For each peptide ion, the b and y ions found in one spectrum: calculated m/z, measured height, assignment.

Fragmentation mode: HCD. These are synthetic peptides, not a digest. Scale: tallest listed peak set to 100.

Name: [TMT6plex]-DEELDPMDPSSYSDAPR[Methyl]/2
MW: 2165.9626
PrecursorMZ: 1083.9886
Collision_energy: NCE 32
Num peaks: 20
189.135 6 y(1)
286.187 5 y(2)
345.197 8 b(1)
357.224 37 y(3)
474.240 8 b(2)
559.283 1 y(5)
603.282 14 b(3)
716.366 11 b(4)
831.393 100 b(5)
896.411 1 y(8)
928.446 1 b(6)
993.464 78 y(9)
1059.487 5 b(7)
1108.491 5 y(10)
1174.514 49 b(8)
1336.584 46 y(12)
1451.611 5 y(13)
1564.695 2 y(14)
1810.753 4 b(14)
1881.790 1 b(15)

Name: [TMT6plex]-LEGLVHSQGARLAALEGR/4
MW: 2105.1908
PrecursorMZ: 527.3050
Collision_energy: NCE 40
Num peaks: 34
175.119 15 y(1)
232.140 45 y(2)
343.254 13 b(1)
361.183 6 y(3)
439.768 4 b(6) 2+
455.916 13 y(13) 3+
459.932 2 b(11) 3+
472.297 20 b(2)
474.267 9 y(4)
478.785 1 y(9) 2+
483.285 3 b(7) 2+
507.296 12 y(10) 2+
521.305 2 b(13) 3+
529.318 86 b(3)
544.984 2 b(14) 3+
545.304 13 y(5)
547.314 2 b(8) 2+
571.325 22 y(11) 2+
575.825 4 b(9) 2+
611.343 3 b(10) 2+
614.841 100 y(12) 2+
616.341 18 y(6)
642.402 99 b(4)
683.371 44 y(13) 2+
689.394 1 b(11) 2+
729.425 14 y(7)
732.905 9 y(14) 2+
741.471 43 b(5)
781.454 4 b(13) 2+
789.447 1 y(15) 2+
816.973 3 b(14) 2+
817.958 4 y(16) 2+
878.530 1 b(6)
882.479 4 y(17) 2+

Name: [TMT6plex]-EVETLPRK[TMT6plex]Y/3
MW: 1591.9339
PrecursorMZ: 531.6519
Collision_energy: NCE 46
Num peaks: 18
182.081 2 y(1)
359.213 51 b(1)
396.750 5 y(4) 2+
458.281 49 b(2)
503.816 11 y(6) 2+
527.808 3 b(7) 2+
539.339 30 y(2)
568.337 4 y(7) 2+
587.324 100 b(3)
617.871 9 y(8) 2+
688.371 59 b(4)
792.493 7 y(4)
801.456 14 b(5)
898.508 2 b(6)
905.577 2 y(5)
1006.625 4 y(6)
1135.667 4 y(7)
1234.736 3 y(8)

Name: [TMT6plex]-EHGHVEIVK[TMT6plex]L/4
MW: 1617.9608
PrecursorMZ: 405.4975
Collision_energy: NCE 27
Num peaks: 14
132.102 12 y(1)
306.826 4 b(6) 3+
345.680 27 b(4) 2+
359.213 1 b(1)
395.214 18 b(5) 2+
459.735 100 b(6) 2+
489.360 53 y(2)
496.272 2 b(2)
496.629 37 b(9) 3+
516.277 36 b(7) 2+
553.293 3 b(3)
565.811 3 b(8) 2+
588.428 5 y(3)
690.352 4 b(4)

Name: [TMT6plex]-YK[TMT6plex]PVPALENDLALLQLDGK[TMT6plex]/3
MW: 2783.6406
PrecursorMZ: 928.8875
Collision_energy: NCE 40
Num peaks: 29
375.749 10 b(2) 2+
376.276 8 y(1)
393.234 7 b(1)
424.276 3 b(3) 2+
433.297 57 y(2)
473.810 40 b(4) 2+
522.336 4 b(5) 2+
548.324 26 y(3)
557.855 40 b(6) 2+
614.397 20 b(7) 2+
661.408 22 y(4)
678.918 20 b(8) 2+
735.940 12 b(9) 2+
750.491 20 b(2)
789.467 16 y(5)
793.453 100 b(10) 2+
835.980 4 y(13) 2+
847.544 4 b(3)
849.995 13 b(11) 2+
885.514 8 b(12) 2+
902.551 13 y(6)
946.613 22 b(4)
1015.635 6 y(7)
1086.672 7 y(8)
1114.703 6 b(6)
1199.756 2 y(9)
1227.786 3 b(7)
1356.829 2 b(8)
1585.899 2 b(10)

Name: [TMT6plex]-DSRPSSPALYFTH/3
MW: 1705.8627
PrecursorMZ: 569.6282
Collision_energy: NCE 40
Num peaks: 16
156.077 100 y(1)
257.124 16 y(2)
294.669 3 b(3) 2+
345.197 11 b(1)
404.193 2 y(3)
430.227 4 b(6) 2+
432.229 1 b(2)
478.754 2 b(7) 2+
514.272 39 b(8) 2+
570.814 48 b(9) 2+
588.330 2 b(3)
652.346 24 b(10) 2+
725.880 4 b(11) 2+
1027.537 4 b(8)
1140.621 5 b(9)
1303.684 1 b(10)

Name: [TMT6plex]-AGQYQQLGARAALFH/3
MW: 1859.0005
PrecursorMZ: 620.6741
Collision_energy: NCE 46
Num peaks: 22
120.081 28 immonium F
156.077 100 y(1)
301.207 13 b(1)
303.145 10 y(2)
358.229 17 b(2)
416.229 2 y(3)
478.277 1 y(9) 2+
486.287 55 b(3)
649.351 15 b(4)
651.859 9 b(10) 2+
687.378 5 b(11) 2+
722.897 5 b(12) 2+
777.409 11 b(5)
779.439 2 b(13) 2+
842.463 3 y(8)
905.468 7 b(6)
955.547 1 y(9)
1018.552 2 b(7)
1075.573 2 b(8)
1146.610 2 b(9)
1373.749 3 b(11)
1374.728 3 y(12)

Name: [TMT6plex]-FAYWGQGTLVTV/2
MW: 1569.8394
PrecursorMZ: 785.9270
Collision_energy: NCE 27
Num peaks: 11
219.134 100 y(2)
318.202 26 y(3)
448.276 14 b(2)
611.339 40 b(3)
797.418 57 b(4)
854.440 40 b(5)
982.498 52 b(6)
1039.520 19 b(7)
1140.568 83 b(8)
1253.652 79 b(9)
1352.720 57 b(10)

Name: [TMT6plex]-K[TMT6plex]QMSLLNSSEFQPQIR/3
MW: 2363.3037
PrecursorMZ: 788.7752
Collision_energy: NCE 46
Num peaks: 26
175.119 62 y(1)
288.203 12 y(2)
294.218 20 b(1) 2+
321.190 2 y(5) 2+
358.247 62 b(2) 2+
416.262 4 y(3)
423.767 58 b(3) 2+
467.283 100 b(4) 2+
513.314 46 y(4)
523.825 41 b(5) 2+
580.367 20 b(6) 2+
587.428 26 b(1)
637.389 26 b(7) 2+
641.373 7 y(5)
680.905 6 b(8) 2+
715.487 13 b(2)
724.421 3 b(9) 2+
788.441 24 y(6)
788.942 5 b(10) 2+
846.527 12 b(3)
933.559 15 b(4)
1004.516 10 y(8)
1046.643 7 b(5)
1091.548 11 y(9)
1205.591 8 y(10)
1318.675 5 y(11)

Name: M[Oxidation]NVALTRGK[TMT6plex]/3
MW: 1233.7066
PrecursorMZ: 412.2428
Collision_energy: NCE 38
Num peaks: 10
262.086 9 b(2)
295.203 4 y(3) 2+
345.727 17 y(4) 2+
361.154 4 b(3)
376.276 11 y(1)
402.269 38 y(5) 2+
433.297 24 y(2)
437.787 100 y(6) 2+
487.321 31 y(7) 2+
544.343 19 y(8) 2+

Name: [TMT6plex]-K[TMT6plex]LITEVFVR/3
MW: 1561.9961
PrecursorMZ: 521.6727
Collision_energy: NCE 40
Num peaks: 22
175.119 41 y(1)
274.187 3 y(2)
294.218 20 b(1) 2+
350.760 22 b(2) 2+
407.302 15 b(3) 2+
421.256 4 y(3)
457.826 13 b(4) 2+
520.324 15 y(4)
522.347 100 b(5) 2+
571.881 40 b(6) 2+
587.428 3 b(1)
645.415 12 b(7) 2+
649.367 6 y(5)
694.950 5 b(8) 2+
700.512 2 b(2)
750.414 21 y(6)
813.596 1 b(3)
863.499 11 y(7)
914.644 1 b(4)
976.583 14 y(8)
1043.687 5 b(5)
1142.755 3 b(6)